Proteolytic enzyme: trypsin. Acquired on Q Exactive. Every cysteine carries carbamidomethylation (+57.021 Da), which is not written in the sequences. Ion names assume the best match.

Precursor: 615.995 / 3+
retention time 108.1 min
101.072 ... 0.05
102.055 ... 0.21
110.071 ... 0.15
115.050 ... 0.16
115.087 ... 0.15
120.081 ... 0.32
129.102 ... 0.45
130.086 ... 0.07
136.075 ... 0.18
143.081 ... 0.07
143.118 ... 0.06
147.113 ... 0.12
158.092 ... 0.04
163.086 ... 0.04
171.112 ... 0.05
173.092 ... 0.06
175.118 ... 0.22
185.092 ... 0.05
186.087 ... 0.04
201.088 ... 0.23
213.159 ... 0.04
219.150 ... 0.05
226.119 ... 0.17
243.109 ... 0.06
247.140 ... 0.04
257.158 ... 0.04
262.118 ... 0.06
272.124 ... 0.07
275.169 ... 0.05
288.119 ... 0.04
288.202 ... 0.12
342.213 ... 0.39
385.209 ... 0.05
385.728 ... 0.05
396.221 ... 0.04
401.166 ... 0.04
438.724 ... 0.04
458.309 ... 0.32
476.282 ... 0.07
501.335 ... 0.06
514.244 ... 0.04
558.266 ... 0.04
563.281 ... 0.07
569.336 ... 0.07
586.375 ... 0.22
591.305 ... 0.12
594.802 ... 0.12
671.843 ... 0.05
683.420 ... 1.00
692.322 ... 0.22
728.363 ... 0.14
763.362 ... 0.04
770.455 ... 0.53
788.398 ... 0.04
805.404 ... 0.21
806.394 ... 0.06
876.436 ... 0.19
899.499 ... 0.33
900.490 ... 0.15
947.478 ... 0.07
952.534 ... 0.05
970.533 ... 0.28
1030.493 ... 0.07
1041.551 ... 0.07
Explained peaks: [(101.072, "Q immonium"), (102.055, "E immonium"), (115.087, "internal AA-CO"), (136.075, "Y immonium"), (143.081, "internal AA"), (143.118, "internal GL-CO"), (158.092, "y1-NH3"), (171.112, "internal GL"), (173.092, "internal EA-CO"), (175.118, "y1"), (185.092, "internal SP"), (186.087, "internal QG"), (201.088, "internal EA"), (226.119, "internal PQ"), (272.124, "internal EAA"), (288.119, "internal AES"), (288.202, "y2"), (342.213, "y6++"), (385.209, "internal AAEL"), (385.728, "y7++"), (396.221, "internal PQGL"), (401.166, "internal EAAE"), (438.724, "b8++"), (458.309, "y4"), (563.281, "b5"), (569.336, "y5-NH3"), (586.375, "y5"), (683.420, "y6"), (692.322, "b6"), (770.455, "y7"), (805.404, "b7"), (876.436, "b8"), (899.499, "y8"), (947.478, "b9"), (952.534, "y9-H2O"), (970.533, "y9"), (1041.551, "y10")]
Best match: YKEAAELAAESPQGLLR (0.50); else YKEAAELAAESPQGILR (0.50)
The sequence fits with Ile and with Leu.